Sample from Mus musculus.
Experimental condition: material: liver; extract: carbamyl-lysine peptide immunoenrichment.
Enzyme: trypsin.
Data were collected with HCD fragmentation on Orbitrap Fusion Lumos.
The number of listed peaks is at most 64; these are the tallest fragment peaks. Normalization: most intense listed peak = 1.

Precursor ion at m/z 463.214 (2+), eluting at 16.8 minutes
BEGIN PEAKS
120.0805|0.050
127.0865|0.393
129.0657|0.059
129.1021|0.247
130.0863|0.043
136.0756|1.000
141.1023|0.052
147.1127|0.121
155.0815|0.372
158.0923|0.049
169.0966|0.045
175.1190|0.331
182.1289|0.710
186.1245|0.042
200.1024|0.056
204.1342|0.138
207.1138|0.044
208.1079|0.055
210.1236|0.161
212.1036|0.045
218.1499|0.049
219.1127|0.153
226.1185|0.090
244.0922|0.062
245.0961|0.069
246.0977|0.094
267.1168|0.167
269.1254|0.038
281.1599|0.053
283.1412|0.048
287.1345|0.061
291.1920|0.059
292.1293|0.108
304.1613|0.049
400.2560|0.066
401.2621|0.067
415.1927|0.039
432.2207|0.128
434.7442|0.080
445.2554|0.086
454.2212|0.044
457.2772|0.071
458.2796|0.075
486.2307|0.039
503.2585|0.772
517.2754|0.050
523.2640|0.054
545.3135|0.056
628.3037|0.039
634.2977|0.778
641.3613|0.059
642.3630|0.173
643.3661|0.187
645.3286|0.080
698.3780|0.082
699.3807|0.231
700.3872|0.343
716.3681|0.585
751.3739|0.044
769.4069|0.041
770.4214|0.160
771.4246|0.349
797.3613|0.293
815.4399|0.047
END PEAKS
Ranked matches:
#1 GAYMAQER | 0.99
PTMs: none
Backbone bonds with an ion: 6 of 7
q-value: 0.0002
From protein: Proline dehydrogenase 1, mitochondrial (Prodh, Q9WU79)
Taxon: Mus musculus
Precursor neutral mass: 924.413 Da
Interpreted peaks: b2 = 129.0657; imm Y = 136.0756; y1-NH3 = 158.0923; y1 = 175.1190; y2-NH3 = 287.1345; b3 = 292.1293; y2 = 304.1613; y3-NH3 = 415.1927; y3 = 432.2207; y4-NH3 = 486.2307; y4 = 503.2585; y5 = 634.2977; y6 = 797.3613
Probable co-eluting peptide: GPAGPSGPVGK [z=2] - y1 = 147.1127; b2 = 155.0815; y2 = 204.1342; b3 = 226.1185; b4 = 283.1412; y4 = 400.2560; y5 = 457.2772; y7 = 641.3613